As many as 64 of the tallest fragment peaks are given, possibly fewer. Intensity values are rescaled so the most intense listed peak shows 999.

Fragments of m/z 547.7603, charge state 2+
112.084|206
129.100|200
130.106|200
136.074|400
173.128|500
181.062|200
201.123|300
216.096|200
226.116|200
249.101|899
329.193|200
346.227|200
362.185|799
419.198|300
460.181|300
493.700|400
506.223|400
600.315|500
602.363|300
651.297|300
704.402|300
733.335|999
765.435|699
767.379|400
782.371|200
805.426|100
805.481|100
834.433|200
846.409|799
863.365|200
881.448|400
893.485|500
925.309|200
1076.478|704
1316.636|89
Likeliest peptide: (-17.03)-QHIGGLNC(+57.02)GR (0.90)
Calculated mass: 1093.5087 Da
Error: -2.4 ppm
Matched intensity: 33%
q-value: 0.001
Neutral mass: 1093.506 Da
Order not shown by the fragments: Q1-H2, G5-L6, N7-R10
Peak annotations: 249.101 (b2) | 362.185 (b3) | 419.198 (b4) | 506.223 (y4) | 733.335 (y7) | 846.409 (y8)

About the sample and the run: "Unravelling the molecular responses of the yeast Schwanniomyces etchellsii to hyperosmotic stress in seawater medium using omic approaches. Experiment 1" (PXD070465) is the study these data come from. Experimental condition: organism: Schwanniomyces etchellsii; strain: CECT 11406; material: yeast cells. Protein cleavage by trypsin. Instrument for these spectra: TripleTOF 6600+.